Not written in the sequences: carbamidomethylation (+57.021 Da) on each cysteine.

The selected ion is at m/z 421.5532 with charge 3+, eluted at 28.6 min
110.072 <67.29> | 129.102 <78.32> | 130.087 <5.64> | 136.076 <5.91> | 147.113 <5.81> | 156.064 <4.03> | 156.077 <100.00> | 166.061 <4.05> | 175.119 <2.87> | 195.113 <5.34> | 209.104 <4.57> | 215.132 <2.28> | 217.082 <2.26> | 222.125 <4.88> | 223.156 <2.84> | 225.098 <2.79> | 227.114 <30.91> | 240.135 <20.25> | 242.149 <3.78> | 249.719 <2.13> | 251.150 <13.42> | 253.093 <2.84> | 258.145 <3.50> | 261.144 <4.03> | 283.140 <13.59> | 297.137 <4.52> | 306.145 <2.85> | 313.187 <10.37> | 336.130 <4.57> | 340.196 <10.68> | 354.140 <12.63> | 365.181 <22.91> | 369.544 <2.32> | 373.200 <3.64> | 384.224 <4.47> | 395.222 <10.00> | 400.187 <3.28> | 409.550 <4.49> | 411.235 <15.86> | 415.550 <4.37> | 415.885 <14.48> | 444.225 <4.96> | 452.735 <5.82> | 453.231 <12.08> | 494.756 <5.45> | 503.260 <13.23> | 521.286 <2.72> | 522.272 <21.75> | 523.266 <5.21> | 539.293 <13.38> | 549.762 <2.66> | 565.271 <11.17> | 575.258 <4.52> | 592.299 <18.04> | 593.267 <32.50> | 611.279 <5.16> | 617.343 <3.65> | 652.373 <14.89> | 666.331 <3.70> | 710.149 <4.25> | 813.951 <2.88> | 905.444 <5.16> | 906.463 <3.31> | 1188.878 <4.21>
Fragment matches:
y1+ +H 156.08
y2+ +A 227.11
y3+ +L 340.20
y4+ +A 411.24
y5+ +Q 539.29
y6+ +I 652.37
y7++ +H 395.22
y8++ +N[+0.9840] 452.74
y9++ +T 503.26
b2+ +EK 258.15
b5+ +TN[+0.9840]H 611.28
b5++ 306.15
y2-H2O+ 209.10
y5-NH3+ 522.27
y8-NH3++ 444.23
b2-H2O+ 240.14
b5-H2O+ 593.27
b5-H2O++ 297.14
b8-H2O+ 905.44
b8-H2O++ 453.23
prec-H2O+++ 415.55
internal TN[+0.9840] 217.08
internal HI-CO 223.16
internal N[+0.9840]H-CO 225.10
internal IQ 242.15
internal HI 251.15
internal N[+0.9840]H 253.09
internal IQA 313.19
internal TN[+0.9840]H-H2O 336.13
internal TN[+0.9840]H 354.14
internal QALA 384.22
H immonium 110.07
Candidates:
  EKTN[+0.9840]HIQALAH | 99%
Modifications: deamidation on N4
Chemical formula: C54H87N17O18
From protein: Glucokinase regulatory protein (GCKR, Q14397)
Protein positions: 428-438
Precursor neutral mass: 1261.638 Da
Order not shown by the fragments: E1-K2

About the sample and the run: The biological source of the sample is Homo sapiens. Ion dissociation was performed by HCD.